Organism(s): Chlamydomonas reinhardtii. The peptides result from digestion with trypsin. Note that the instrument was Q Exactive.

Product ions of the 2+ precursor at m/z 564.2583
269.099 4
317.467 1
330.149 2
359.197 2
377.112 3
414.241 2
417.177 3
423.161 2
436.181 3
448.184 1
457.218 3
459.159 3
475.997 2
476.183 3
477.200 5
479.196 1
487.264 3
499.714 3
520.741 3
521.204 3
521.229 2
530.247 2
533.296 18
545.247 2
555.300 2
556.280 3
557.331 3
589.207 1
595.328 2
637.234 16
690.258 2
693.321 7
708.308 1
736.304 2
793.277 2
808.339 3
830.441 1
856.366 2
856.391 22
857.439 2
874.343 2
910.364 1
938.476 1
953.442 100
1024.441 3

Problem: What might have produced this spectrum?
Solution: SSPYC(+57.02)TDVAK
Est. probability: 0.99
Runners-up: none

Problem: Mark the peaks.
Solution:
y5 533.296
y6 +C(+57.02) 693.321
y7 +Y 856.391
y8 +P 953.442
y9^2 +S 520.741
b8 910.364
b4-H2O 417.177
b7-H2O 793.277
internal-C(+57.02)TD 377.112
internal-C(+57.02)TDV 476.183
internal-PYC(+57.02)TD 637.234
internal-PYC(+57.02)TDV 736.304

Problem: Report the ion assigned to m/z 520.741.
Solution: The ion y9^2 gives the peak at m/z 520.741; it corresponds to the last 9 residues (SPYCTDVAK), charge 2+.

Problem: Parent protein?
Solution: 2-oxoglutarate dehydrogenase, mitochondrial (CHLRE_12g537200v5, A0A2K3D581), residues 454 to 463.